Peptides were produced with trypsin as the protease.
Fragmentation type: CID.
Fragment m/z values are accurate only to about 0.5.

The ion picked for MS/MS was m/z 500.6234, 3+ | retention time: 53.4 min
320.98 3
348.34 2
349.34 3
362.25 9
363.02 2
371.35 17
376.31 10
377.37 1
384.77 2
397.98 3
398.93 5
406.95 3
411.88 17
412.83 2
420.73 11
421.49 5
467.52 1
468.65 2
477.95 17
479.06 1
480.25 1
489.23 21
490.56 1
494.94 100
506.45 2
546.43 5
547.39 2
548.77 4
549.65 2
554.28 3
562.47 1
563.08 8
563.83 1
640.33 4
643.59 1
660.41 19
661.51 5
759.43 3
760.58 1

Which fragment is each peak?
* 494.94 = precursor-H2O^3
* 489.23 = y2
* 660.41 = y4
* 411.88 = b6-H2O^2
* 477.95 = b7^2
* 371.35 = b5^2
* 420.73 = b6^2
* 376.31 = y1
* 362.25 = b5-H2O^2
* 546.43 = y3
* 661.51 = y4 iso1
* 640.33 = b4
* 759.43 = y5
* 506.45 = b8^2
* 547.39 = y3 iso1
* 377.37 = y1 iso1
* 760.58 = y5 iso1

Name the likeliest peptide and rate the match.
(+229.16)-GSEHTVNGIK(+229.16) (near certain, 99%)